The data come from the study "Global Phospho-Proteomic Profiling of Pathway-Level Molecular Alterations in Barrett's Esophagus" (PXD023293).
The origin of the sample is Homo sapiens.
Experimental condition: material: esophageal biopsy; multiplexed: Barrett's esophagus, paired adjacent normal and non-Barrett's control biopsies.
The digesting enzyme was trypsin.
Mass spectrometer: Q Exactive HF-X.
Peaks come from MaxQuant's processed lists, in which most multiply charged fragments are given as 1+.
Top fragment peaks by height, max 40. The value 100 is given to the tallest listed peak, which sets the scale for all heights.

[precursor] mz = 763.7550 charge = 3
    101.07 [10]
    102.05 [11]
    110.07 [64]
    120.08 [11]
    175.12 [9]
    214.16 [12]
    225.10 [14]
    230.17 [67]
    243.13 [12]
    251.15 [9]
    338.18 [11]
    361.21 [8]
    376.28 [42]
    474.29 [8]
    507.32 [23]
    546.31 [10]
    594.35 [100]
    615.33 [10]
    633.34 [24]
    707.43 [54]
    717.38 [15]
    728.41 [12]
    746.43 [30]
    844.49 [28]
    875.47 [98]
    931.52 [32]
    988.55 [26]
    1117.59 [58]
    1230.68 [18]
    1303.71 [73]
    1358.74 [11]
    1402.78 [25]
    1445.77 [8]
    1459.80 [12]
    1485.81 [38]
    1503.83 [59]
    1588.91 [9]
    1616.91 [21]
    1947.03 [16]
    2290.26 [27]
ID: (tmt)-TSQSLEIELQSHLSMK(tmt)
Est. probability: 99%
Not ruled out: -
Calculated monoisotopic mass: 2288.2452 Da; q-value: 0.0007; Neutral mass: 2288.243 Da; Order not fixed by the main ion series: T1-Q3
Assignments:
    101.07 [10] (immonium Q)
    102.05 [11] (immonium E)
    110.07 [64] (immonium H)
    120.08 [11] (?)
    175.12 [9] (?)
    214.16 [12] (?)
    225.10 [14] (internal SH)
    230.17 [67] (intact tag)
    243.13 [12] (internal LE)
    251.15 [9] (internal HL)
    338.18 [11] (internal SHL)
    361.21 [8] (?)
    376.28 [42] (y1)
    474.29 [8] (?)
    507.32 [23] (y2)
    546.31 [10] (b3)
    594.35 [100] (y3)
    615.33 [10] (b4-18)
    633.34 [24] (b4)
    707.43 [54] (y4)
    717.38 [15] (?)
    728.41 [12] (b5-18)
    746.43 [30] (b5)
    844.49 [28] (y5)
    875.47 [98] (b6)
    931.52 [32] (y6)
    988.55 [26] (b7)
    1117.59 [58] (b8)
    1230.68 [18] (b9)
    1303.71 [73] (?)
    1358.74 [11] (b10)
    1402.78 [25] (?)
    1445.77 [8] (b11)
    1459.80 [12] (?)
    1485.81 [38] (?)
    1503.83 [59] (?)
    1588.91 [9] (?)
    1616.91 [21] (?)
    1947.03 [16] (?)
    2290.26 [27] (?)